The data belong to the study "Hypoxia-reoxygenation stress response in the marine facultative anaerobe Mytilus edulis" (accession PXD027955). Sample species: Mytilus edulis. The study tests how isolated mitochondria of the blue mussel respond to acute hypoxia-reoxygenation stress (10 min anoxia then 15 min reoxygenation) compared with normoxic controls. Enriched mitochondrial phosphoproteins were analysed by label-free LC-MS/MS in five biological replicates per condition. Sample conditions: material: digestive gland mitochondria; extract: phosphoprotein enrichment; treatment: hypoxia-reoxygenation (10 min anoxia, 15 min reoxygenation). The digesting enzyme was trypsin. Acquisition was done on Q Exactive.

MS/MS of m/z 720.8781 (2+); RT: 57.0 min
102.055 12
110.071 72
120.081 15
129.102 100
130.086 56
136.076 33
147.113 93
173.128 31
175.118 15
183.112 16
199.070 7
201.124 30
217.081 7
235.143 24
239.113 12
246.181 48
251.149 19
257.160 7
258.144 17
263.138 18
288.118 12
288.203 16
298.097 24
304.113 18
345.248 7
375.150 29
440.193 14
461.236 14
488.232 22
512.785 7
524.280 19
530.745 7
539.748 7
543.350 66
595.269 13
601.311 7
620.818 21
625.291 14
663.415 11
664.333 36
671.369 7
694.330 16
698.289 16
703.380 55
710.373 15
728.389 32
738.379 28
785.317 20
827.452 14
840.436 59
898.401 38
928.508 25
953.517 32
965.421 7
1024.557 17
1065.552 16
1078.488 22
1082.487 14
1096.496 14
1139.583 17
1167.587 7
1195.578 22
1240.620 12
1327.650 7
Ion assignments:
147.11: y1 +K
246.18: y2 +V
345.25: y3 +V
543.35: y5 +PT
703.38: y6 +C[+57.0215]
840.44: y7 +H
953.52: y8 +L
1024.56: y9 +A
512.79: y9++
1139.58: y10 +D
1240.62: y11 +T
620.82: y11++
1327.65: y12 +S
664.33: y12++
201.12: b2 +IS
488.23: b5 +TDA
601.31: b6 +L
738.38: b7 +H
898.40: b8 +C[+57.0215]
1096.50: b10 +PT
1195.58: b11 +V
129.10: y1-H2O
130.09: y1-NH3
183.11: b2-H2O
1078.49: b10-H2O
539.75: b10-H2O++
173.13: a2
199.07: internal TD-H2O
217.08: internal TD
251.15: internal LH
288.12: internal TDA
298.10: internal HC[+57.0215]
304.11: internal STD
375.15: internal STDA
110.07: imm H
Sequences that fit:
1) ISTDALHC[+57.0215]PTVVK	99%
Modifications: carbamidomethylation on C8 | Chemical formula: C62H105N17O20S | Theoretical neutral mass: 1439.7443 Da | Precursor error: -1.8 ppm | Matched intensity: 70% | Backbone bonds with an ion: 11 of 12 | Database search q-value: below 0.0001 | Precursor neutral mass: 1439.742 Da | Order not shown by the fragments: P9-T10